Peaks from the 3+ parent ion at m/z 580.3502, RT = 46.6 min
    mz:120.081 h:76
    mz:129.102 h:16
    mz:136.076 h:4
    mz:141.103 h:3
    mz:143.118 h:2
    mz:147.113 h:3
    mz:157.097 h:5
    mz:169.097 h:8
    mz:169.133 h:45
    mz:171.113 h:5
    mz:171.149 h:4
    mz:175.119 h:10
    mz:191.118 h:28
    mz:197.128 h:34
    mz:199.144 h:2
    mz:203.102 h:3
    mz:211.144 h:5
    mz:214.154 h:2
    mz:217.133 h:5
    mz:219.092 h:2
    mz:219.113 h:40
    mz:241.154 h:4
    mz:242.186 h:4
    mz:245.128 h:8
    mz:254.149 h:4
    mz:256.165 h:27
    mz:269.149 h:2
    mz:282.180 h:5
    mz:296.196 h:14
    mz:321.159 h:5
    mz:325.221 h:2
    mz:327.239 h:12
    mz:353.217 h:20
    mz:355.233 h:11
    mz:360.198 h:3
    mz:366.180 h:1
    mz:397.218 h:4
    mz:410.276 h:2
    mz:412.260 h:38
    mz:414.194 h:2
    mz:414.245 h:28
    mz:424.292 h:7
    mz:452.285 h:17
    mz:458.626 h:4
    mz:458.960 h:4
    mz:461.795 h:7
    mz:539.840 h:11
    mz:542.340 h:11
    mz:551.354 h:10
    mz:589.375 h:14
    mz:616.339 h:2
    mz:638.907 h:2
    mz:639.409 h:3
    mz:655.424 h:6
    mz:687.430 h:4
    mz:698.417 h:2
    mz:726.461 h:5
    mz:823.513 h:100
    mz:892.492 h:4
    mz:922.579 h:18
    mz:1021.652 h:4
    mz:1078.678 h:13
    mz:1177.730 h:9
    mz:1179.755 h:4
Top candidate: FAFPVVGVVPAIKPAAR
Assignment confidence: 0.99
Theoretical neutral mass: 1738.0294 Da | Backbone bonds with an ion: 13 of 16 | Precursor neutral mass: 1738.029 Da
Matched peaks: 823.513 is y8, 120.081 is imm F, 169.133 is internal PV-CO, 219.113 is b2, 412.260 is y8(2+), 197.128 is internal PV, 191.118 is a2, 414.245 is y4, 256.165 is internal VVG, 353.217 is internal PVVG, 922.579 is y9, 452.285 is internal PVVGV, 129.102 is internal VG-CO, 296.196 is internal PVV, 589.375 is y12(2+), 1078.678 is y11, 542.340 is y5, 355.233 is internal VVGV, 539.840 is y11(2+), 175.119 is y1, 551.354 is internal PVVGVV, 1177.730 is y12, 169.097 is internal PA, 245.128 is internal FP, 461.795 is y9(2+), 655.424 is y6, 217.133 is internal FP-CO, 726.461 is y7, 282.180 is internal PAI, 157.097 is internal VG, 171.149 is internal VV-CO, 458.960 is y14(3+) iso1, 1021.652 is y10, 242.186 is internal IK, 397.218 is y4-NH3, 687.430 is y14(2+), 458.626 is y14(3+), 141.103 is internal PA-CO, 199.144 is internal VV, 638.907 is y13(2+), 410.276 is internal PAIK, 366.180 is b3

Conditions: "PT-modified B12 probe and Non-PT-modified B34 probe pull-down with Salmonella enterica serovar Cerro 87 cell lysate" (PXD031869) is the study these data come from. Origin (species): Salmonella enterica subsp. enterica serovar Cerro. Streptavidin bead pull-down with biotinylated DNA probes, SDS-PAGE, in-gel trypsin digestion, Strata X desalting, nano-LC C18 (44 min gradient), Q Exactive HCD MS/MS, Mascot search. Conditions of this sample: strain: Cerro 87; material: cell lysate pull-down; medium: LB; treatment: PT-modified DNA probe B12 pull-down. The protein sample was treated with trypsin for digestion. MS instrument: Q Exactive.